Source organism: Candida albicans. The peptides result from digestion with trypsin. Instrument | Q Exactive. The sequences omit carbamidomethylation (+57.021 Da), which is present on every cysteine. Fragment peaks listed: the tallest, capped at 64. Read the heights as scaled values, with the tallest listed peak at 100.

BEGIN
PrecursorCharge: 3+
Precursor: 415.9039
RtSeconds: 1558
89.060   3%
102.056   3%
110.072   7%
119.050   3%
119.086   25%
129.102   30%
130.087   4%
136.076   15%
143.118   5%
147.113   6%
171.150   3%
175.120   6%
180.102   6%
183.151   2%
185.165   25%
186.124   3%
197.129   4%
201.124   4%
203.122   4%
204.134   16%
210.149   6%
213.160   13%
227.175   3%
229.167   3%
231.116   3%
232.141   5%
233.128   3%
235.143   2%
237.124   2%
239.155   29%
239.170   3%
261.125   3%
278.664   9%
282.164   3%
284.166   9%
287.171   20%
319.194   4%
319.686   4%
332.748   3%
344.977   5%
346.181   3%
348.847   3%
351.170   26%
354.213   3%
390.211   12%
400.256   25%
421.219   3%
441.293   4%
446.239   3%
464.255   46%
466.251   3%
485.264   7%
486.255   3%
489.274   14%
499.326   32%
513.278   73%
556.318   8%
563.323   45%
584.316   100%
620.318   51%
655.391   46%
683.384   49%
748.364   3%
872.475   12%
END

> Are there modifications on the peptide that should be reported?
Yes, this peptide carries oxidation on M10.

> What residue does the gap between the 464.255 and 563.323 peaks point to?
Observed difference: 99.068. Matching residue: valine (V). Residue mass: 99.068.

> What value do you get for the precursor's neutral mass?
Applying (m/z − 1.00728) × 3 yields 1244.690 Da.

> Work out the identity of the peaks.
* 147.113 = y1 +K
* 204.134 = y2 +G
* 351.170 = y3 +M[+15.9949]
* 464.255 = y4 +L
* 563.323 = y5 +V
* 282.164 = y5^2
* 513.278 = b5
* 584.316 = b6 +A
* 683.384 = b7 +V
* 129.102 = y1-H2O
* 130.087 = y1-NH3
* 186.124 = y2-H2O
* 287.171 = y3-CH4SO
* 400.256 = y4-CH4SO
* 499.326 = y5-CH4SO
* 556.318 = a6
* 655.391 = a7
* 185.165 = VL-CO internal
* 213.160 = VL internal
* 261.125 = LM[+15.9949] internal

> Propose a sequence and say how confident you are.
ALRGDAVVLM[+15.9949]GK
Posterior probability: 99%

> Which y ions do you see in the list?
y1, y2, y3, y4 and y5.

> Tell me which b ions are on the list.
b5, b6 and b7.